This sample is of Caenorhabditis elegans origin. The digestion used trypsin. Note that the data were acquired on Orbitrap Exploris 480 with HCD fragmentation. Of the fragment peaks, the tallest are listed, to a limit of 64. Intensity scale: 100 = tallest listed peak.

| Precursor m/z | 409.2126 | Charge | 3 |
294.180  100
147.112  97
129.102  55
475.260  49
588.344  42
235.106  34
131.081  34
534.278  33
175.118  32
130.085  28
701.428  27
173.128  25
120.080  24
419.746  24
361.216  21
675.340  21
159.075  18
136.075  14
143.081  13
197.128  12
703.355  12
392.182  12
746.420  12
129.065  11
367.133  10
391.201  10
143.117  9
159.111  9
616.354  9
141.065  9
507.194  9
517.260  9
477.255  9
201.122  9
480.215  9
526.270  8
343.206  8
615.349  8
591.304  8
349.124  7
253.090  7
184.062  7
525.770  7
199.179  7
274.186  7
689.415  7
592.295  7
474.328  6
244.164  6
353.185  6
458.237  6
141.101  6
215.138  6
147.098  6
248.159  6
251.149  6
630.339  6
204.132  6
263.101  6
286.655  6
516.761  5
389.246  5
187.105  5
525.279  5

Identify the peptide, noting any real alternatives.
GTNDHLLNSVR
Chance of being right: 99%
Alternative assignments: none

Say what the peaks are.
[(131.081, "a2+"), (141.065, "b2-H2O+"), (159.075, "b2+"), (175.118, "y1+"), (274.186, "y2+"), (343.206, "y3-H2O+"), (361.216, "y3+"), (367.133, "int(NDH)"), (419.746, "y7++"), (458.237, "y4-NH3+"), (475.260, "y4+"), (477.255, "y8++"), (480.215, "int(NDHL)"), (507.194, "b5-H2O+"), (525.279, "y9-H2O++"), (525.770, "y9-NH3++"), (526.270, "y9-NH3++ 13C"), (534.278, "y9++"), (588.344, "y5+"), (701.428, "y6+")]